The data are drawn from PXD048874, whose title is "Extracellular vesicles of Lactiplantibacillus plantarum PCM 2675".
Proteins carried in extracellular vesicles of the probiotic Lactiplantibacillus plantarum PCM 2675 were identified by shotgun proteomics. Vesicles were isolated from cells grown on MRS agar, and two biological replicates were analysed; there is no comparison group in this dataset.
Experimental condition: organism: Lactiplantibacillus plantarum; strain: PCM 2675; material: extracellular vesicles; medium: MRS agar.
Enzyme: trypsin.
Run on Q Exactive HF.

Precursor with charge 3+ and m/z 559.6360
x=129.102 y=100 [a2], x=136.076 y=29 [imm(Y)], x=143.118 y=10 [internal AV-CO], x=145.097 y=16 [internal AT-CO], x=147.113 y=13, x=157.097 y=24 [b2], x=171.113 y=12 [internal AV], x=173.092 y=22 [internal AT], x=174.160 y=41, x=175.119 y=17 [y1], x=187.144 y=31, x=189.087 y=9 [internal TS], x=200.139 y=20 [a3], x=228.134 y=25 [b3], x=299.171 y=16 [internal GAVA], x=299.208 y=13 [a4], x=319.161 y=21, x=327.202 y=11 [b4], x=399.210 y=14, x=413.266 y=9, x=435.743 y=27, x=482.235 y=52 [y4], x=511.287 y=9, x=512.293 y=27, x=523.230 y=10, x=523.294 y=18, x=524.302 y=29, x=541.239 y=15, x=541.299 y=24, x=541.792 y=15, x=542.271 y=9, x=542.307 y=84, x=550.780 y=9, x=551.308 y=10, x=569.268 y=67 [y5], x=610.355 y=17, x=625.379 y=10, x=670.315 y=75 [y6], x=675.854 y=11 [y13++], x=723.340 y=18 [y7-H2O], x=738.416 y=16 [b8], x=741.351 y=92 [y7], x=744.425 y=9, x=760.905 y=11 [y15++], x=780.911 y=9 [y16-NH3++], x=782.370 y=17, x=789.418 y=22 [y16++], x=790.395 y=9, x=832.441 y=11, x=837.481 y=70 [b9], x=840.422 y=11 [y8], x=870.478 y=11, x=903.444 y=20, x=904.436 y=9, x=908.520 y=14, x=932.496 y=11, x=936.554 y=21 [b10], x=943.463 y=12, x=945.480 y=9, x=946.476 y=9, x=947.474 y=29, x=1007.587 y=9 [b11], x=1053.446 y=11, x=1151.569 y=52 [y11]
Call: VGAVAKPDVVATSGSYR
Confidence: very high
Competing matches: none close
Molecular formula: C73H121N21O24
Calculated monoisotopic mass: 1675.8893 Da
Mass error: -1.9 ppm
Share of listed intensity explained: 58%
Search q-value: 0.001
Termini: one end was not made by the enzyme